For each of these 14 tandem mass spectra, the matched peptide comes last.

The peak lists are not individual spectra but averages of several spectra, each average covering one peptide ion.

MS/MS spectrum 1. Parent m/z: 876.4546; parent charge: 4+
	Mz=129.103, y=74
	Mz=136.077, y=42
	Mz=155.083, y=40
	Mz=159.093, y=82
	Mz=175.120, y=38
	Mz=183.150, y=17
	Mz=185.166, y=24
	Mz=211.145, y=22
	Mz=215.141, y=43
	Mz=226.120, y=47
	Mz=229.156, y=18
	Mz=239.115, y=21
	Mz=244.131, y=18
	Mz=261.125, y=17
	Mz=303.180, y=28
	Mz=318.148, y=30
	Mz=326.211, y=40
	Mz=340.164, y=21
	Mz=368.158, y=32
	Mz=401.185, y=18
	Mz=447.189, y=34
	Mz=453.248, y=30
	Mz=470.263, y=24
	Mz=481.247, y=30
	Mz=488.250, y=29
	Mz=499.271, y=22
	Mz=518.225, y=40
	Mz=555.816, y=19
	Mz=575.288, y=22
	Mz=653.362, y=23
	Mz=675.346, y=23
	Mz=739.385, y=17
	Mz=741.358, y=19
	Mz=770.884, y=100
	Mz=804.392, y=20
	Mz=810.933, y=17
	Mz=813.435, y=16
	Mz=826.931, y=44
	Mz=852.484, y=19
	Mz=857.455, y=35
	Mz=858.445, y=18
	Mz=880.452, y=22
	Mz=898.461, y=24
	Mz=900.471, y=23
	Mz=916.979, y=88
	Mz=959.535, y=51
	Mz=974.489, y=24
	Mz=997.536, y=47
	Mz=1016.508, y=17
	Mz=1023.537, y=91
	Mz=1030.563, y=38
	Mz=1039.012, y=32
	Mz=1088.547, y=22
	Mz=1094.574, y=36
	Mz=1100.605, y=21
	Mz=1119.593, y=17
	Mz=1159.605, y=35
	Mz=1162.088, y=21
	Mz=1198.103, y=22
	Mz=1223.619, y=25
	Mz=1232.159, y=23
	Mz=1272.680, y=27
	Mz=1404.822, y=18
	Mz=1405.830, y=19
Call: THEIPYIWPQAVEQQVAGLKEEVPEEAKAGR
How sure: probable, 90%
PTMs: none
Cleavages seen: 9 of 30
Species: Escherichia coli
Marked peaks: imm. Y 136.077; imm. W 159.093; y1 175.120; b2 239.115; y3 303.180; a3 340.164; b3 368.158; a4 453.248; b4 481.247; b6 741.358; y8 857.455; y8 M+1 858.445; y21++ 1119.593; y23++ 1232.159

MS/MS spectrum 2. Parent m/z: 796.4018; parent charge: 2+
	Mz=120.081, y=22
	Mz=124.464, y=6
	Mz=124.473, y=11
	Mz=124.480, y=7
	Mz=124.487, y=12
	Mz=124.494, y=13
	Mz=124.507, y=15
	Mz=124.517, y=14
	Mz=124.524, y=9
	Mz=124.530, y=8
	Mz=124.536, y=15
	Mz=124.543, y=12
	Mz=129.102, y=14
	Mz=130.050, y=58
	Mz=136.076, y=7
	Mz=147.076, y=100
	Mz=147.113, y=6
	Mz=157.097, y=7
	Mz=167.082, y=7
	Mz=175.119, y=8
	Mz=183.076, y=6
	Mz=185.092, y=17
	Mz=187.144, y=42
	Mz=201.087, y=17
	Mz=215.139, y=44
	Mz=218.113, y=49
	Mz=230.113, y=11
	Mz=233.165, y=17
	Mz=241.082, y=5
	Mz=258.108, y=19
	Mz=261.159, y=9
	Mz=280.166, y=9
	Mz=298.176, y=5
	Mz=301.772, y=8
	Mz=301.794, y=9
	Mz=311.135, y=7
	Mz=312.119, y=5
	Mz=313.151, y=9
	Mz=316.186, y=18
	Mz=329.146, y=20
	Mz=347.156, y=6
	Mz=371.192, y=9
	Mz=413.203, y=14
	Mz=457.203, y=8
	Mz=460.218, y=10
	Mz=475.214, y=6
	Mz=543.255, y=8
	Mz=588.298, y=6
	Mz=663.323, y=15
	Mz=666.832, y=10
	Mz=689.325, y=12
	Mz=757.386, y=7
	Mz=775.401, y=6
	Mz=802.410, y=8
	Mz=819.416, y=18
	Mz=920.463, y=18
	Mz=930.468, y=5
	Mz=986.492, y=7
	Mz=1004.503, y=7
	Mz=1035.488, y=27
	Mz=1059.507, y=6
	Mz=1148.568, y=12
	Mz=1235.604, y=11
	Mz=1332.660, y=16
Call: TLTPTNFTQLQEAQ
How sure: secure, 99%
PTMs: none
Cleavages seen: 8 of 13
Species: Escherichia coli
Marked peaks: imm. F 120.081; y1-NH3 130.050; y1 147.076; a2 187.144; y2-NH3 201.087; b2 215.139; y2 218.113; TQ internal 230.113; QE internal 258.108; b3-H2O 298.176; PTN internal 313.151; b3 316.186; y3-H2O 329.146; y3 347.156; LQE internal 371.192; y4-H2O 457.203; PTNF internal 460.218; y4 475.214; y5 588.298; PTNFTQ internal 689.325; b7-H2O 757.386; b7 775.401; b9-H2O 986.492; b9 1004.503

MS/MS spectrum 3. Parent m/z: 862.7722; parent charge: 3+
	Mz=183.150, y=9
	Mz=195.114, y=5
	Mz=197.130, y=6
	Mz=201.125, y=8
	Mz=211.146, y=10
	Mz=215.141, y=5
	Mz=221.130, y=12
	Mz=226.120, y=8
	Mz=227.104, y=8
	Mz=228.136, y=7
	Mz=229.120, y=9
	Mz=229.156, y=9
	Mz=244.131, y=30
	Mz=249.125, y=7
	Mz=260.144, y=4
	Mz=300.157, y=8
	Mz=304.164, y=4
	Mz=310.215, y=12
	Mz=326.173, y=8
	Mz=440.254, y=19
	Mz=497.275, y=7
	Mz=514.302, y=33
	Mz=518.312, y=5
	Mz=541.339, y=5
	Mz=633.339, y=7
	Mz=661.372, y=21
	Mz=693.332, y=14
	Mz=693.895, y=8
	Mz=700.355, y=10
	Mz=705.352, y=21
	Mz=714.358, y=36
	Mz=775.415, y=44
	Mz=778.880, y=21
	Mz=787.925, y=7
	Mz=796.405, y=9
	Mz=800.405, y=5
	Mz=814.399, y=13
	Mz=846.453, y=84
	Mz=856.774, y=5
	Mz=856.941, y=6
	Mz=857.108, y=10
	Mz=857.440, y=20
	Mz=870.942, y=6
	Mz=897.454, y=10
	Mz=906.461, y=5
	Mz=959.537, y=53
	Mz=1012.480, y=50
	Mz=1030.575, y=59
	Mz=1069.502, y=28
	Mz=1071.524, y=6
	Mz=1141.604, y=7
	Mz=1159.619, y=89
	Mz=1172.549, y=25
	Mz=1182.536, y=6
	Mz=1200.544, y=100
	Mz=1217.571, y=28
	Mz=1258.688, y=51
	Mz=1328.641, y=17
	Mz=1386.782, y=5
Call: TFLRDYTDGMKVEALANFPIER
How sure: secure, 99%
PTMs: none
Cleavages seen: 17 of 21
Species: Escherichia coli
Marked peaks: PI-CO internal 183.150; VE-CO internal 201.125; PI internal 211.146; a2 221.130; VE internal 229.120; b2 249.125; MK internal 260.144; VEA internal 300.157; y2 304.164; y4-NH3 497.275; y4 514.302; b4 518.312; b5 633.339; y5 661.372; y12++ 693.895; b12-H2O++ 705.352; b12++ 714.358; y6 775.415; b13++ 778.880; y14++ 787.925; b6 796.405; b14++ 814.399; y7 846.453; precursor-H2O+++ 856.774; precursor-NH3+++ 857.108; precursor-NH3+++ M+1 857.440; b15++ 870.942; b7 897.454; b16++ 906.461; y8 959.537; b8 1012.480; y9 1030.575; b9 1069.502; y10-H2O 1141.604; y10 1159.619; a10 1172.549; b10-H2O 1182.536; b10 1200.544; y11 1258.688; b11 1328.641; y12 1386.782

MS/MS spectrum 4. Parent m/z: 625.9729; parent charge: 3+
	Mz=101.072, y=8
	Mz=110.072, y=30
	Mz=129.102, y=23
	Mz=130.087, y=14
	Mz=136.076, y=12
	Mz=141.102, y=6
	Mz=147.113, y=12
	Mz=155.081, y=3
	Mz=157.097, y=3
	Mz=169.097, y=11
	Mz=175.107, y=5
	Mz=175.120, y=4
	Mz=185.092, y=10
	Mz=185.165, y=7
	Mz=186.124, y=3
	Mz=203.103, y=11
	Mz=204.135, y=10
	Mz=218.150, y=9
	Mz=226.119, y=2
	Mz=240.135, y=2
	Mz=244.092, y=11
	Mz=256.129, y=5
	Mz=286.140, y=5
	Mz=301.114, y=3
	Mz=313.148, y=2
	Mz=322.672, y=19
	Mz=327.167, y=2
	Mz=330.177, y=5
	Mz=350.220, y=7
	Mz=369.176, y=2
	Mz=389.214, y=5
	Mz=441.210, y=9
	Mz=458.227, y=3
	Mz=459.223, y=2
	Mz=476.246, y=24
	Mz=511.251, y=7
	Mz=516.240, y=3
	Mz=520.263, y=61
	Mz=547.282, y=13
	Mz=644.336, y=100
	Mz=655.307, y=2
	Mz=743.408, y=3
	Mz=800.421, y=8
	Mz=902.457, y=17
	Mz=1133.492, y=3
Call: TTTTAAGSAADQGVPASGQGK
How sure: probable, 90%
PTMs: none
Cleavages seen: 8 of 20
Species: Escherichia coli
Marked peaks: imm. Q 101.072; y1-H2O 129.102; y1-NH3 130.087; PA-CO internal 141.102; y1 147.113; GV internal 157.097; PA internal 169.097; a2 175.107; b2-H2O 185.092; y2-H2O 186.124; b2 203.103; y2 204.135; DQ internal 244.092; PAS internal 256.129; b3-H2O 286.140; DQG internal 301.114; PASG internal 313.148; y7++ 322.672; y4 389.214; PASGQ internal 441.210; b5-H2O 458.227; y5-NH3 459.223; b6 547.282; y7 644.336; y8 743.408; y9 800.421; b13 1133.492

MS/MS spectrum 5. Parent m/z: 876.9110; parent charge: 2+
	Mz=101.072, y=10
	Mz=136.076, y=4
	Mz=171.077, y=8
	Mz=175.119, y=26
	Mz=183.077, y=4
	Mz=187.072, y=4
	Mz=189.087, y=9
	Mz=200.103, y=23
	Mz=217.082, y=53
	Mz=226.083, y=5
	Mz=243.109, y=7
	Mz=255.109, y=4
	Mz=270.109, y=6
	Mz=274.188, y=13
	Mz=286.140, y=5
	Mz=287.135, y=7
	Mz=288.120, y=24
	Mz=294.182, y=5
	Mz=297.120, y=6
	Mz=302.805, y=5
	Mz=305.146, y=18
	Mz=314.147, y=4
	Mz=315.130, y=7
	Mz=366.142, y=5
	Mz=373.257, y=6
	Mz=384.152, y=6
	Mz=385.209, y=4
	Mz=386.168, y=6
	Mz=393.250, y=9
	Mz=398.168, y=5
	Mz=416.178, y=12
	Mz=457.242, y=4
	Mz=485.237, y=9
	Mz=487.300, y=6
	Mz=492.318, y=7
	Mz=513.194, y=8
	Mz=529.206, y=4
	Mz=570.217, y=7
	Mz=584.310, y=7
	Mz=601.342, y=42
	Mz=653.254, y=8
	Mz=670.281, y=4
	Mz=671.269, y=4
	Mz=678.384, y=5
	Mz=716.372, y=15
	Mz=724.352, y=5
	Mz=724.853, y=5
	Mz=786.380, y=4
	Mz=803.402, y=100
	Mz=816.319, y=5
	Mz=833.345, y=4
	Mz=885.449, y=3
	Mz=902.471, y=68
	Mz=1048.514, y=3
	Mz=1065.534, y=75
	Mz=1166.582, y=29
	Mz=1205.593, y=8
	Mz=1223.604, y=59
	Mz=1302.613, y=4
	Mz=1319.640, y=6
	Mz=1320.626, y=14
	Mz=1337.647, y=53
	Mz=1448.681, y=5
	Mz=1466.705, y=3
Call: TDAQNGTYVSDNNVVR
How sure: secure, 99%
PTMs: none
Cleavages seen: 14 of 15
Marked peaks: imm. Q 101.072; imm. Y 136.076; y1 175.119; DA internal 187.072; a2 189.087; AQ internal 200.103; b2 217.082; QN internal 243.109; b3-H2O 270.109; y2 274.188; b3 288.120; AQN internal 314.147; DAQ internal 315.130; y3 373.257; b4-H2O 398.168; b4 416.178; y4 487.300; b5-NH3 513.194; b6-NH3 570.217; y5 601.342; b7-H2O 670.281; b7-NH3 671.269; y6 716.372; y13-H2O++ 724.352; y13-H2O++ M+1 724.853; y7-NH3 786.380; y7 803.402; b8-H2O 833.345; y8-NH3 885.449; y8 902.471; y9-NH3 1048.514; y9 1065.534; y10 1166.582; y11-H2O 1205.593; y11 1223.604; y12-H2O 1319.640; y12-NH3 1320.626; y12 1337.647; y13-NH3 1448.681

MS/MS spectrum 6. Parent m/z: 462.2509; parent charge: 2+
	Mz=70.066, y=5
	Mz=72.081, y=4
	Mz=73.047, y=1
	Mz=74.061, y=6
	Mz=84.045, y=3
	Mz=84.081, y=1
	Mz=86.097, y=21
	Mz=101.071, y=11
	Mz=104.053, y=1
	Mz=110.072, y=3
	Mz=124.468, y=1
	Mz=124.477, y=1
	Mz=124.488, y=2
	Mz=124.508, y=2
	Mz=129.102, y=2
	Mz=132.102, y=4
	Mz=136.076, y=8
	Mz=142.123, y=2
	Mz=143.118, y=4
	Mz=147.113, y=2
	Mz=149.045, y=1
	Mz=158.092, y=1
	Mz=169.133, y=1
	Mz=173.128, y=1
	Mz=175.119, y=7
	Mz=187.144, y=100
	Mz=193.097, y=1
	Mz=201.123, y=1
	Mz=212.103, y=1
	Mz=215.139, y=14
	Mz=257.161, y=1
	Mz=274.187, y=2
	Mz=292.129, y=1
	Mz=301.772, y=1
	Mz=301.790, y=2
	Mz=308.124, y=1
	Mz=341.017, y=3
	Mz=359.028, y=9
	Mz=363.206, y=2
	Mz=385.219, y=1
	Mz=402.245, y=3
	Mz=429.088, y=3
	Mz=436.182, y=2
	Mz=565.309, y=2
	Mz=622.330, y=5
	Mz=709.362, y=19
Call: TLSGYQVR
How sure: secure, 99%
PTMs: none
Cleavages seen: 6 of 7
Species: Escherichia coli
Marked peaks: imm. V 72.081; a1 74.061; imm. Q-NH3 84.045; imm. L/I 86.097; imm. Q 101.071; imm. Y 136.076; y1-NH3 158.092; LS-CO internal 173.128; y1 175.119; a2 187.144; LS internal 201.123; b2 215.139; y2-NH3 257.161; y2 274.187; YQ internal 292.129; SGY internal 308.124; y3-NH3 385.219; y3 402.245; SGYQ internal 436.182; y4 565.309; y5 622.330; y6 709.362

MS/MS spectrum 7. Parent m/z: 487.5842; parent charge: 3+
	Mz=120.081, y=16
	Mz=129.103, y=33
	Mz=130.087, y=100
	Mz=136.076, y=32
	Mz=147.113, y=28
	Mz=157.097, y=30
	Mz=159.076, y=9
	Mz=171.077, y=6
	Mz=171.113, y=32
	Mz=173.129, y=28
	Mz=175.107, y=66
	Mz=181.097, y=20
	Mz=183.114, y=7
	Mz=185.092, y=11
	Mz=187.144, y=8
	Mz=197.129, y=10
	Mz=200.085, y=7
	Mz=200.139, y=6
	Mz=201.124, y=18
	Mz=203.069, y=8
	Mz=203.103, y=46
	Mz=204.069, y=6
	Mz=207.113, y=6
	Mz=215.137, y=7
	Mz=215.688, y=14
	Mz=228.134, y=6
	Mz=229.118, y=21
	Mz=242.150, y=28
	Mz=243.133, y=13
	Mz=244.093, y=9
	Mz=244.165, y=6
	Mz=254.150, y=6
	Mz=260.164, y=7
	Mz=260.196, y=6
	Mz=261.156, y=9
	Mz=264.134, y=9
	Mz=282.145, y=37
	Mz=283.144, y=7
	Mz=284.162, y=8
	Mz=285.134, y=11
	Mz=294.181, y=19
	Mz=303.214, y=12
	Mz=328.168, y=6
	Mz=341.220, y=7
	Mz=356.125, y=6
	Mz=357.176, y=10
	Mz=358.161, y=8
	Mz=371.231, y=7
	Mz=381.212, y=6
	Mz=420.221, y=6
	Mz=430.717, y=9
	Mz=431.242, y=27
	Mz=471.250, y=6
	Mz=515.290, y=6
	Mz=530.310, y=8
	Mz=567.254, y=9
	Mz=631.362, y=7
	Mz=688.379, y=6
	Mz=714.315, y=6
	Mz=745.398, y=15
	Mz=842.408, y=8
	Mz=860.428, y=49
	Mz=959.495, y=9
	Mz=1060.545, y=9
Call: TTPTTVN(+0.98)GGTVHFK
How sure: secure, 99%
PTMs: deamidation on N7
Cleavages seen: 11 of 13
Marked peaks: imm. F 120.081; y1-H2O 129.103; y1-NH3 130.087; y1 147.113; GT internal 159.076; TV-CO internal 173.129; a2 175.107; TV-H2O internal 183.114; b2-H2O 185.092; TV internal 201.124; b2 203.103; b3-H2O 282.145; b3-H2O M+1 283.144; HF internal 285.134; y2 294.181; y12+++ 420.221; y8++ 430.717; y3 431.242; y9-H2O++ 471.250; y4 530.310; y5 631.362; y6 688.379; y7 745.398; y8 860.428; y9 959.495; y10 1060.545

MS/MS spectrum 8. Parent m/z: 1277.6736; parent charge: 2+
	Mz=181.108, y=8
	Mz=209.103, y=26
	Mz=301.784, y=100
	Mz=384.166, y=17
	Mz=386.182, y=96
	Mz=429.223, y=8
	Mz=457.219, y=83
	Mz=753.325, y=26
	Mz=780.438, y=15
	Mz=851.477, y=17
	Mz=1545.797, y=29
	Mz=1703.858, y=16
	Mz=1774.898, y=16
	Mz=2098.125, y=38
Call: TFHAPLIAGTPGLELAVISSSDETK
How sure: probable, 90%
PTMs: none
Cleavages seen: 6 of 24
Marked peaks: HA-CO internal 181.108; HA internal 209.103; b3 386.182; a4 429.223; b4 457.219; y7 753.325; b7 780.438; b8 851.477; y15 1545.797; y17 1703.858; y18 1774.898; y21 2098.125

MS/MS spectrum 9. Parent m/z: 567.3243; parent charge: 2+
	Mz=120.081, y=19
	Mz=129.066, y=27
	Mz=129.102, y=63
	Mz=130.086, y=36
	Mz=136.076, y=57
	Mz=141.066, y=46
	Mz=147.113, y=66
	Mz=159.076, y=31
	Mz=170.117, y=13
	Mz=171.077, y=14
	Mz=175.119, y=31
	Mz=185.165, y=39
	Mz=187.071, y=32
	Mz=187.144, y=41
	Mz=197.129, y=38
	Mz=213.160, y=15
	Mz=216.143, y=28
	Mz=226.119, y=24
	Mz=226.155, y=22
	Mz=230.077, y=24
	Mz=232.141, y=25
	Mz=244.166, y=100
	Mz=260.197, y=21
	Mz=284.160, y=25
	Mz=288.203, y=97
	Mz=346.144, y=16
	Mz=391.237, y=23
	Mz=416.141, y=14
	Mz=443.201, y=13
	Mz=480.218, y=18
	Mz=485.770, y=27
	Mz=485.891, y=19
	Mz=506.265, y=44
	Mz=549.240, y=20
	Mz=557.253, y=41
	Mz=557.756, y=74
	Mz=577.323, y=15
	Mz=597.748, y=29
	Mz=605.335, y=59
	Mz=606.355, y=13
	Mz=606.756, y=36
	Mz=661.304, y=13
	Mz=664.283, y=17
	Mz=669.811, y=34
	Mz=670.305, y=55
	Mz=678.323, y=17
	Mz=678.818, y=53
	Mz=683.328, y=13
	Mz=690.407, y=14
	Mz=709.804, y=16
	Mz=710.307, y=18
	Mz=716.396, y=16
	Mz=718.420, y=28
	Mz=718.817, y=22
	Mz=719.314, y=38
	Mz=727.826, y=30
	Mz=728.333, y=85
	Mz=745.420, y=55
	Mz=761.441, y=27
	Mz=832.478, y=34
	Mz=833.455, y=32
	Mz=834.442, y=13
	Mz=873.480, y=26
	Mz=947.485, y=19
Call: STLAAITESLK
How sure: probable, 90%
PTMs: none
Cleavages seen: 6 of 10
Species: Escherichia coli
Marked peaks: y1-H2O 129.102; y1-NH3 130.086; y1 147.113; b2-H2O 171.077; y2 260.197; b3-H2O 284.160; y5 577.323; y6 690.407; y7 761.441; y8 832.478

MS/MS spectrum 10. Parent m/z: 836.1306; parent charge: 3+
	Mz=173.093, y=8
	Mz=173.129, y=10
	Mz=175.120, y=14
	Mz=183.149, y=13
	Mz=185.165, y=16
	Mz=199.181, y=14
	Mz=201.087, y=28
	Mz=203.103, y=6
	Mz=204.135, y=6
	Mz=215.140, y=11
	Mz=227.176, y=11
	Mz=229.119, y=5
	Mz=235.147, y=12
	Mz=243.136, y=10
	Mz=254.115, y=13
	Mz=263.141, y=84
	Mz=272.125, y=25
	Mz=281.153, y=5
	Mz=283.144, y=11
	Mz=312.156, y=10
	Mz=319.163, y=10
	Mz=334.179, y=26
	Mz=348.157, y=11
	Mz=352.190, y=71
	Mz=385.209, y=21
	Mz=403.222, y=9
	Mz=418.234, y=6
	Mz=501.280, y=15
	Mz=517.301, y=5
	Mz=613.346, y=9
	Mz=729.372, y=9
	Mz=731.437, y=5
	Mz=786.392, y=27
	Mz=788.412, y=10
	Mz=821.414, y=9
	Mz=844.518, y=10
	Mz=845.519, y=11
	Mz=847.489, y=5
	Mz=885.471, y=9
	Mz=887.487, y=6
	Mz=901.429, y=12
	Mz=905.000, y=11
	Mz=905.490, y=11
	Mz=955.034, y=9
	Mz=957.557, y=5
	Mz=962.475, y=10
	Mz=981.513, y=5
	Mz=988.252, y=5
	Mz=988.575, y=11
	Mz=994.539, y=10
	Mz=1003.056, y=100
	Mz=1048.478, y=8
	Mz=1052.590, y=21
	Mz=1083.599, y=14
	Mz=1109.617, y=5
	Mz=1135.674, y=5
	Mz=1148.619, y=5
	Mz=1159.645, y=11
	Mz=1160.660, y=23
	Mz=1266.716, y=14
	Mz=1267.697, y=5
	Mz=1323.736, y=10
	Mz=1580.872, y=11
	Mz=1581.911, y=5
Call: TTSIVPVDLNSLMFKMEKILAR
How sure: probable, 90%
PTMs: none
Cleavages seen: 9 of 21
Species: Escherichia coli
Marked peaks: y1 175.120; b2 203.103; b3-H2O 272.125; PVD internal 312.156; b4-H2O 385.209; b4 403.222; y14++ 847.489; y15++ 905.000; y15++ M+1 905.490; y17-NH3++ 994.539; y17++ 1003.056; y18++ 1052.590; y9 1135.674; y10 1266.716; y13 1580.872

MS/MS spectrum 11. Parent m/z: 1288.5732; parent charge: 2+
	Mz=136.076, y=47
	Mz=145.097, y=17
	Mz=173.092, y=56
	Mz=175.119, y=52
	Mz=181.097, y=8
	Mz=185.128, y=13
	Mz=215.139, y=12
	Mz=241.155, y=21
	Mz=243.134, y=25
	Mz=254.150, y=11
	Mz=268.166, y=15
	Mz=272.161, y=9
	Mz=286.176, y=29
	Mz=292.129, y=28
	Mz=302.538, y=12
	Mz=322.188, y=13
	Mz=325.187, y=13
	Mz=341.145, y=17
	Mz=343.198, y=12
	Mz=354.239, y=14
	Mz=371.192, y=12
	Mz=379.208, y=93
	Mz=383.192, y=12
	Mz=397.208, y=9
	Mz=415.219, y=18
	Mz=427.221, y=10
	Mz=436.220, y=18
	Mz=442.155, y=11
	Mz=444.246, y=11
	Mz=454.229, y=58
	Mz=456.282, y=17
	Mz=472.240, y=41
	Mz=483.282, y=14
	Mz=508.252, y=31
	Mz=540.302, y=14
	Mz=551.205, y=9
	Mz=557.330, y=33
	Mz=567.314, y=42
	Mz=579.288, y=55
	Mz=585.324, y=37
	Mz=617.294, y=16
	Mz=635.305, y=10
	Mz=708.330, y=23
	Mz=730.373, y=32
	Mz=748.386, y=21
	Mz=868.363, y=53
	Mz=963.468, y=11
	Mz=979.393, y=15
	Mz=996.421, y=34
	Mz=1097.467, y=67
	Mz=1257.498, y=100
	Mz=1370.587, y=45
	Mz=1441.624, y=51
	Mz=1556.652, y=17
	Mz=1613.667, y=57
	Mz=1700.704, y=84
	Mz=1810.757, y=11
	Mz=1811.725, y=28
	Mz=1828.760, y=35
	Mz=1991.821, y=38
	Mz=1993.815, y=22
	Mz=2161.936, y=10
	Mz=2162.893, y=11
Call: TALEGLYQSGDALC(+57.02)TQC(+57.02)EAEGFR
How sure: secure, 99%
PTMs: carbamidomethylation on C14 and carbamidomethylation on C17
Cleavages seen: 21 of 22
Species: Escherichia coli
Marked peaks: imm. Y 136.076; a2 145.097; b2 173.092; y1 175.119; AL internal 185.128; LE-CO internal 215.139; LE internal 243.134; b3-H2O 268.166; b3 286.176; YQ internal 292.129; y2 322.188; ALEG internal 371.192; y3 379.208; b4-H2O 397.208; b4 415.219; a5 444.246; b5-H2O 454.229; b5 472.240; y4 508.252; a6 557.330; b6-H2O 567.314; y5 579.288; b6 585.324; y6 708.330; b7-H2O 730.373; b7 748.386; y7 868.363; y8-NH3 979.393; y8 996.421; y9 1097.467; y10 1257.498; y11 1370.587; y12 1441.624; y13 1556.652; y14 1613.667; y15 1700.704; y16-H2O 1810.757; y16-NH3 1811.725; y16 1828.760; y17 1991.821; y19 2161.936

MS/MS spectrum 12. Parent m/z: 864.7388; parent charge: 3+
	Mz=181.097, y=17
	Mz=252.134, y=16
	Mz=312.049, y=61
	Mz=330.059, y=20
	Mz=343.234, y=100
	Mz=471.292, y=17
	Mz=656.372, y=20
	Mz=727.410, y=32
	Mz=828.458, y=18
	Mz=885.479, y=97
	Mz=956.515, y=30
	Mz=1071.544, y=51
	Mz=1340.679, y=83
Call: STSSDQSGAAASTTPTADAGTANAGAPVK
How sure: probable, 90%
PTMs: none
Cleavages seen: 9 of 28
Marked peaks: y3 343.234; y5 471.292; y7 656.372; y8 727.410; y9 828.458; y10 885.479; y11 956.515; y12 1071.544; y15 1340.679

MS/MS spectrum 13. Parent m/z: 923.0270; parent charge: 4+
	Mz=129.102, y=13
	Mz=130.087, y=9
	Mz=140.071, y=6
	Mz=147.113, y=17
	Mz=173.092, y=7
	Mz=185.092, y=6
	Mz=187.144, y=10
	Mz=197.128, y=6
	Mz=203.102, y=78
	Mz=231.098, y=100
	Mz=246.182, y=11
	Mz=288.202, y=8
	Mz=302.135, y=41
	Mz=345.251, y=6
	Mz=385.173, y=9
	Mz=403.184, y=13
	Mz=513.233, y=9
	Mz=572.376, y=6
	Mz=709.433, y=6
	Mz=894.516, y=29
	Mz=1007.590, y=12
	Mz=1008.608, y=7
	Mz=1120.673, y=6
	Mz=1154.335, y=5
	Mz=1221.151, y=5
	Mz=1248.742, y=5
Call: TEATQGIVVILQSGGRRYALLVDQLIGQHQVVVK
How sure: probable, 90%
PTMs: none
Cleavages seen: 12 of 33
Species: Escherichia coli
Marked peaks: y1-H2O 129.102; y1-NH3 130.087; y1 147.113; AT internal 173.092; a2 203.102; b2 231.098; y2 246.182; b3 302.135; y3 345.251; b4-H2O 385.173; b4 403.184; b5-H2O 513.233; y5 572.376; y6 709.433; y8 894.516; y9 1007.590; y9 M+1 1008.608; y10 1120.673; y11 1248.742

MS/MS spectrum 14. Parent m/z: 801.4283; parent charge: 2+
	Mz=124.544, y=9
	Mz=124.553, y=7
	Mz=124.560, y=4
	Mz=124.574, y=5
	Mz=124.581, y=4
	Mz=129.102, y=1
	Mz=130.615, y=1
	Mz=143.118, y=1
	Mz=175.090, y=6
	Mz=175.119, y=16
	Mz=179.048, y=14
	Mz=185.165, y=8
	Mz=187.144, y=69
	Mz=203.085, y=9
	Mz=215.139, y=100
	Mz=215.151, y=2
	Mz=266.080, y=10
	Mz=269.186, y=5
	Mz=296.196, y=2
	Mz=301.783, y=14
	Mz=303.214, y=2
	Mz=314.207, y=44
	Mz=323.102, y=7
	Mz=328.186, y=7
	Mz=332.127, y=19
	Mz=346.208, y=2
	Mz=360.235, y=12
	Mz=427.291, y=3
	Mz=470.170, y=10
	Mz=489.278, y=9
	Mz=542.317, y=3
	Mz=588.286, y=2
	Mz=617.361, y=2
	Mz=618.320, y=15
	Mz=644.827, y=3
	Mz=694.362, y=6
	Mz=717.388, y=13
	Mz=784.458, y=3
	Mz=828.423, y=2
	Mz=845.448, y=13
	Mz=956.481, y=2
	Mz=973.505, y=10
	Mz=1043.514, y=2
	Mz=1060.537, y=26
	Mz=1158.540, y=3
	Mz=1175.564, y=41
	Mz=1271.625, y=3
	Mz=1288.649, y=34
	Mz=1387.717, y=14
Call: TLVLDSQQVEEGKR
How sure: secure, 99%
PTMs: none
Cleavages seen: 12 of 13
Species: Escherichia coli
Marked peaks: y1 175.119; a2 187.144; b2 215.139; b3-H2O 296.196; y2 303.214; b3 314.207; VLD internal 328.186; y3 360.235; b4 427.291; y4 489.278; b5 542.317; y10++ 588.286; y5 618.320; y11++ 644.827; y12++ 694.362; y6 717.388; y7-NH3 828.423; y7 845.448; y8-NH3 956.481; y8 973.505; y9-NH3 1043.514; y9 1060.537; y10-NH3 1158.540; y10 1175.564; y11-NH3 1271.625; y11 1288.649; y12 1387.717

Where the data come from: Taxon: Escherichia coli. Fragmentation = HCD.